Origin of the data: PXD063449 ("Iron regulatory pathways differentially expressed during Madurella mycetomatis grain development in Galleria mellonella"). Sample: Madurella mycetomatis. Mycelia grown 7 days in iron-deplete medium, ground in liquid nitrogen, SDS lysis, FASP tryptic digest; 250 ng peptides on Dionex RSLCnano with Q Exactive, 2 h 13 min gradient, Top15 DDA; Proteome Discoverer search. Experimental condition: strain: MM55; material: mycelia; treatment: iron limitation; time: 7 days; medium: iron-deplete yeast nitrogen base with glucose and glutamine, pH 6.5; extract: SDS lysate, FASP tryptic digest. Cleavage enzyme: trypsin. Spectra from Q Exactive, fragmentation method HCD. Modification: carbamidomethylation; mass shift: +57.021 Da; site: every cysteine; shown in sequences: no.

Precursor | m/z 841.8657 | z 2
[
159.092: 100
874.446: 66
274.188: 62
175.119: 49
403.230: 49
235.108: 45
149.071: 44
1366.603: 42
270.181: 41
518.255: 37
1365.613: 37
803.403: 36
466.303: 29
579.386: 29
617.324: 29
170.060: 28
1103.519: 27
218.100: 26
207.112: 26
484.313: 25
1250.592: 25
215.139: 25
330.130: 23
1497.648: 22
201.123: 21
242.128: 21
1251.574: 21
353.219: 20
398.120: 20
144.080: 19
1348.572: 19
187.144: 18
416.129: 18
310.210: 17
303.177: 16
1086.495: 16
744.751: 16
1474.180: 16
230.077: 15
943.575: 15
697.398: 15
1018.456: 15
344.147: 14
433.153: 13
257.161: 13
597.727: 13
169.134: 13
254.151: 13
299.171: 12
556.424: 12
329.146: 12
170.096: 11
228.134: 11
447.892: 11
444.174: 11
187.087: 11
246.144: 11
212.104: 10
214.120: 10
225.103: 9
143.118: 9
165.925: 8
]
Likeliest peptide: WMDFNDAWVDEVR (0.99)
Modified residues: none
Calculated monoisotopic mass: 1681.7195 Da
Share of listed intensity explained: 40%
Backbone bonds with an ion: 10 of 12
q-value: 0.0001
Observed mass: 1681.717 Da
Fragment matches: 159.092 [immonium W]; 175.119 [y(1)]; 257.161 [y(2)-NH3]; 274.188 [y(2)]; 344.147 [int VDE]; 403.230 [y(3)]; 433.153 [b(3)]; 518.255 [y(4)]; 617.324 [y(5)]; 803.403 [y(6)]; 874.446 [y(7)]; 1086.495 [y(9)-NH3]; 1103.519 [y(9)]; 1250.592 [y(10)]; 1348.572 [y(11)-NH3]; 1365.613 [y(11)]